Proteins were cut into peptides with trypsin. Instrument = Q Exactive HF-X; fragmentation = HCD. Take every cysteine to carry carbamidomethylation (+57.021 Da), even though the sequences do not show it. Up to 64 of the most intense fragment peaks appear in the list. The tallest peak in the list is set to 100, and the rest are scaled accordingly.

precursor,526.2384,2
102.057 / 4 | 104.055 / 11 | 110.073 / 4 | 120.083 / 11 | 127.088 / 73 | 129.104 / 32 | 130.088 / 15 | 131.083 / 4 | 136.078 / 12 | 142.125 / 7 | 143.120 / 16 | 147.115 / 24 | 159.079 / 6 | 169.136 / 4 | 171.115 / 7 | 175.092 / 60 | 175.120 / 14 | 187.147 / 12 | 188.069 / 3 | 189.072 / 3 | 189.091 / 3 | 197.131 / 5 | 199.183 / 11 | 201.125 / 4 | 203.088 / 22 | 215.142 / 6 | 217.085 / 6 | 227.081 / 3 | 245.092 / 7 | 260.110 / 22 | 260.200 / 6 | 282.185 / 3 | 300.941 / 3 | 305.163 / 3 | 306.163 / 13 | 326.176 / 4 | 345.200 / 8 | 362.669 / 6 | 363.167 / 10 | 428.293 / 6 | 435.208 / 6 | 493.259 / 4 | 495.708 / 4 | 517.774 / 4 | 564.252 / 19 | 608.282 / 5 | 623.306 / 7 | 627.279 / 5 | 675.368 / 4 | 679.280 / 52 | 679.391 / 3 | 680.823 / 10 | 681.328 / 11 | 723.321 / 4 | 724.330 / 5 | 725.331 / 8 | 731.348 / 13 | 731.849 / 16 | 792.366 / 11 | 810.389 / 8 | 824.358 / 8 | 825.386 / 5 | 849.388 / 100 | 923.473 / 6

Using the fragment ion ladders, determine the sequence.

The precursor at m/z 526.2384 with charge 2+ has a neutral mass of 1050.462 Da.

Beginning at water plus a proton (19.018), read the y ions from the C-terminus:
y1 175.120: +156.102 = R
y2 306.163: +131.043 = M
y3 435.208: +129.045 = E
y4 564.252: +129.044 = E
y5 679.280: +115.028 = D
y6 792.366: +113.086 = L/I
y7 849.388: +57.022 = G
Step from the final y ion to the whole peptide (MH+): 202.08 = a gap consistent with A + M, or T + T

Reading from the N-terminal end, the b series starts at a proton (1.007):
b2 203.088: +202.081 = a gap consistent with A + M, or T + T
b3 260.110: +57.022 = G

These singly charged ions give only part of the sequence: [202.081]GLDEEMR. Any L could be I.

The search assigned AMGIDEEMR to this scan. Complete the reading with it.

202.081: AM, 202.078 by calculation
Calculated mass 1050.447 Da; observed 1050.462 Da.

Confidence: firm
Explained peaks:
immonium E	102.057
immonium M	104.055
GI-CO internal	143.120
GI internal	171.115
a2	175.092
y1	175.120
MG internal	189.072
b2	203.088
b3	260.110
y2	306.163
y3	435.208
y4	564.252
y5	679.280
y6	792.366
y7	849.388